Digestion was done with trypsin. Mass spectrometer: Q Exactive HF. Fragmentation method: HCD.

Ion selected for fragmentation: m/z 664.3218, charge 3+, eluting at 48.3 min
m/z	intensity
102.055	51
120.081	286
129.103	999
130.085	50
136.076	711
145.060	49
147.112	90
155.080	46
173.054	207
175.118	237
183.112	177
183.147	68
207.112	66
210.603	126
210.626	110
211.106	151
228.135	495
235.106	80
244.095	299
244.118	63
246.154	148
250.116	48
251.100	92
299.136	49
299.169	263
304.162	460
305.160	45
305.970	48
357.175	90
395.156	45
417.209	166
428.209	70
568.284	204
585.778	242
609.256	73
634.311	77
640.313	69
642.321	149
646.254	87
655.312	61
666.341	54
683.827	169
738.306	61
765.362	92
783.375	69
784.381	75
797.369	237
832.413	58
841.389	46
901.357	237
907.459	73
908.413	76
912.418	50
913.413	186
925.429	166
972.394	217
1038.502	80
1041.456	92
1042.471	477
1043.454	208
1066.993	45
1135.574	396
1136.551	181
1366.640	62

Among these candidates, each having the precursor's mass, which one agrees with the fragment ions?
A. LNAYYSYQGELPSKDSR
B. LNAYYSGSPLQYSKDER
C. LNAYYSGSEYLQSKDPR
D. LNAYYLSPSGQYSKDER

Choice B (LNAYYSGSPLQYSKDER). Count of matched b and y ions: 7 for A, 14 for B, 9 for C and 10 for D.

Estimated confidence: confident, 99%
Peak identities: 102.055 = imm. E; 136.076 = imm. Y; 175.118 = y1+; 211.106 = b2-NH3+; 228.135 = b2+; 299.169 = b3+; 304.162 = y2+; 395.156 = internal-YSGS; 568.284 = y9++; 634.311 = y5+; 640.313 = y11++; 683.827 = y12++; 765.362 = y13++; 797.369 = y6+; 908.413 = y7-NH3+; 925.429 = y7+; 1038.502 = y8+; 1135.574 = y9+; 1366.640 = y12+